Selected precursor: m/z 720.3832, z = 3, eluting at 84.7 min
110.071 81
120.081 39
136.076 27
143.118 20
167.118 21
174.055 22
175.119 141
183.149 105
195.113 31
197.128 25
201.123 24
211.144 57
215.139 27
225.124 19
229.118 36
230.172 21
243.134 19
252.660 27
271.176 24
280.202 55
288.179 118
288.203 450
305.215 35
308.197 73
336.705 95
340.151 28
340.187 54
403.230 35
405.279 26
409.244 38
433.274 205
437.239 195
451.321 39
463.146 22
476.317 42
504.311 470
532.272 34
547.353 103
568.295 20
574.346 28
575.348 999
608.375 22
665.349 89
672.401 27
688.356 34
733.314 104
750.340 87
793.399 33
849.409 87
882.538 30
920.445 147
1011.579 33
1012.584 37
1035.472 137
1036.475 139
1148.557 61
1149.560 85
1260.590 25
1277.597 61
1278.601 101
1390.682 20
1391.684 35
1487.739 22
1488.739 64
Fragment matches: b3 575.348, b2 504.311, y2 288.203, b1 433.274, int(PPIE) 437.239, y7 920.445, y1 175.119, y8 isotope 1036.475, y8 1035.472, int(PI-CO) 183.149, y5-NH3 733.314, a3 547.353, int(PPIELD) 665.349, y6 849.409, y5 750.340, y9 isotope 1149.560, int(PPI) 308.197, y10 1277.597, y9 1148.557, int(PI) 211.144, int(PIE) 340.187, a2 476.317, b7 isotope 1012.584, int(LD) 229.118, y3 403.230, whole tag 305.215, y4 532.272, b7 1011.579, int(PP) 195.113, b6 882.538, int(IE-CO) 215.139, b4 672.401, a1 405.279, int(LD-CO) 201.123, y2-NH3 271.176, int(W(+31.99)ED) 463.146, y12 1487.739, int(PP-CO) 167.118, y11 1390.682, int(PIELD) 568.295, int(IE-H2O) 225.124, int(IE) 243.134
Sequence: (+304.21)-QAAPPIELDAVW(+31.99)EDIR
How sure: highly likely
Modifications: a TMTpro tag on the N-terminus and dioxidation on W12
Formula: C90[13C]7H152N22[15N]2O31
Calculated monoisotopic mass: 2158.1231 Da
Matched intensity: 82%
Bond coverage: 15 of 15
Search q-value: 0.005
Observed mass: 2158.128 Da
Order not shown by the fragments: none

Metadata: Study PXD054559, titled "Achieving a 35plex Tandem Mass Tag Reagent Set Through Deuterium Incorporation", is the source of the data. Source organism: Homo sapiens. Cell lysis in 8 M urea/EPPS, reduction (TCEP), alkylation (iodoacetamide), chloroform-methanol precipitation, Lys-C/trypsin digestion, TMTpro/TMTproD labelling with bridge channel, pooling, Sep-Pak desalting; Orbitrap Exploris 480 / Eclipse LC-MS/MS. Conditions of this sample: material: cells. Protease used: trypsin. The spectra were recorded with HCD fragmentation.